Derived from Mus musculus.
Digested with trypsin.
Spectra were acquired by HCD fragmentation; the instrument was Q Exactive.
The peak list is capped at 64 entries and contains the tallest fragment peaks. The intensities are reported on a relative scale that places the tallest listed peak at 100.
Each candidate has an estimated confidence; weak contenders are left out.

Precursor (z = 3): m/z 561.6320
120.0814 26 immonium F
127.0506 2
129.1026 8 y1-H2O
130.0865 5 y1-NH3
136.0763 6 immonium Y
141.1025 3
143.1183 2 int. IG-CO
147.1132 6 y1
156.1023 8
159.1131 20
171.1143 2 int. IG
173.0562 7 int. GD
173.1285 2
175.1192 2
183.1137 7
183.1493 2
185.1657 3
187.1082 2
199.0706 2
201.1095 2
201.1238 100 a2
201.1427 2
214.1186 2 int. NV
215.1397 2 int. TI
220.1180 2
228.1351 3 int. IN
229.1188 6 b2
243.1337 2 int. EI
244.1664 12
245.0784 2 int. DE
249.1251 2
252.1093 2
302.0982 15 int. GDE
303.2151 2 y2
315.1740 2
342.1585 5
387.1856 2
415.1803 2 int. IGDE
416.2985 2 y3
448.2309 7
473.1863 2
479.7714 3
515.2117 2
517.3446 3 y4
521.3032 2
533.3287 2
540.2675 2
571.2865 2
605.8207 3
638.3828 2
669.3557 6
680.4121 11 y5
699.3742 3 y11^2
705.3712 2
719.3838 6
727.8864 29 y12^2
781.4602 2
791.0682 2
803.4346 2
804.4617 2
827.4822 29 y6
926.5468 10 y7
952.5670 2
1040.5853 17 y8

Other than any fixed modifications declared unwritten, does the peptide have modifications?
None.

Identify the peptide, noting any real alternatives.
1) DIGDEINVFYTIRK | very strong